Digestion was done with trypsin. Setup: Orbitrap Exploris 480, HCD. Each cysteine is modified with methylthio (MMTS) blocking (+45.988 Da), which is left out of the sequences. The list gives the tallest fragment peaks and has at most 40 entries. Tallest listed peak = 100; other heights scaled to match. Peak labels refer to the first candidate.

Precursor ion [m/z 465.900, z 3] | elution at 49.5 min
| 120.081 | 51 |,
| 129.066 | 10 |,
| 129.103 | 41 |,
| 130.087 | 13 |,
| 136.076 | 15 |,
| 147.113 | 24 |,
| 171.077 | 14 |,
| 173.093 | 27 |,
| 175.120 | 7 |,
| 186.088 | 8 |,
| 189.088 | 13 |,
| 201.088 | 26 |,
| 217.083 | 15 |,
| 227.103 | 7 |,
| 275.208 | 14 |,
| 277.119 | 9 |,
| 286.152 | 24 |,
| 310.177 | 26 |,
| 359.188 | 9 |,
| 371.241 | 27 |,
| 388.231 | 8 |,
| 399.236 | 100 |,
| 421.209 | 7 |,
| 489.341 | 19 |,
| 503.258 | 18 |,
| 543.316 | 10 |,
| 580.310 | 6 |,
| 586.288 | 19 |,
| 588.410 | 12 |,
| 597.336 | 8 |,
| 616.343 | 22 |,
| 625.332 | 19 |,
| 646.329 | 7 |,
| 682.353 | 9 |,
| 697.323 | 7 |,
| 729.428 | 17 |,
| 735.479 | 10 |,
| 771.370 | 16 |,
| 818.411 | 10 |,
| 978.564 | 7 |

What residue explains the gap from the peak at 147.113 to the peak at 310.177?
A difference of 163.064 is observed; it matches tyrosine (Y), residue mass 163.063.

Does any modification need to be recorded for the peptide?
None to report.

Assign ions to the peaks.
147.113: y1
310.177: y2
586.288: y4
771.370: y6
286.152: b2
399.236: b3
625.332: b5
682.353: b6
129.103: y1-H2O
130.087: y1-NH3
421.209: y3-H2O
697.323: y5-NH3
371.241: a3
597.336: a5
186.088: internal-GQ
227.103: internal-PE
277.119: internal-FE
120.081: imm F
136.076: imm Y

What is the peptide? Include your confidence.
#1 RELPEGQFEYK 99%

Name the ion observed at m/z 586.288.
m/z 586.288 is assigned as y4, that is, the last 4 residues (FEYK), charge 1+.

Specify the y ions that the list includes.
y1, y2, y4 and y6.

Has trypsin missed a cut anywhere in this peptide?
n = 1; after R1.